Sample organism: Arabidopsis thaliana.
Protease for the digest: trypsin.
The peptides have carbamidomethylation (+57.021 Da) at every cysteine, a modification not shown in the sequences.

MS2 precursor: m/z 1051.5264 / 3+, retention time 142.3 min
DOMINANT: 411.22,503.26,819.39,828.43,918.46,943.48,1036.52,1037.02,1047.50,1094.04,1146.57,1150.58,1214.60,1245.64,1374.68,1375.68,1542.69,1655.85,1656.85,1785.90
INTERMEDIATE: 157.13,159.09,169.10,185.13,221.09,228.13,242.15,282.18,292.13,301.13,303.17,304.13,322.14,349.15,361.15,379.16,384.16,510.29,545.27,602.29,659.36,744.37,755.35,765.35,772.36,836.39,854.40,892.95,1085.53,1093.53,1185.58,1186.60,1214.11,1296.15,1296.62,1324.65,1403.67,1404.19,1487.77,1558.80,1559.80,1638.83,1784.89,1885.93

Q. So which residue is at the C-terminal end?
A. Residue: lysine (K).

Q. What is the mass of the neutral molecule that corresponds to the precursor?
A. Take the m/z, subtract 1.00728, multiply what remains by 3, and you get 3151.557 Da.

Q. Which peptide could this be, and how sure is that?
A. LAYGTGYGALNWTEPALEVVEVCRPCVK, probability 0.99

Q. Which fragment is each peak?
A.
157.13 a2
159.09 W immonium
169.10 int. PA
185.13 b2
221.09 int. YG
228.13 int. LN
242.15 int. GAL
282.18 int. PAL
292.13 int. AYG
301.13 int. NW
304.13 int. YGT-H2O
322.14 int. YGT
349.15 int. GYGA
379.16 int. YGTG
411.22 int. EPAL
503.26 y4
510.29 int. PALEV
545.27 b6-H2O
659.36 y5
765.35 b8-H2O
819.39 y6
828.43 y14++
836.39 b9-H2O
854.40 b9
892.95 y15++
918.46 y7
943.48 y16++
1036.52 y17++
1037.02 y17++ isotope
1047.50 y8
1093.53 y18++
1094.04 y18++ isotope
1146.57 y9
1214.11 y21++
1214.60 y21++ isotope
1245.64 y10
1374.68 y11
1375.68 y11 isotope
1487.77 y12
1558.80 y13
1559.80 y13 isotope
1638.83 y14-NH3
1655.85 y14
1656.85 y14 isotope
1784.89 y15
1785.90 y15 isotope
1885.93 y16

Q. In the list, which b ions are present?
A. b2 and b9.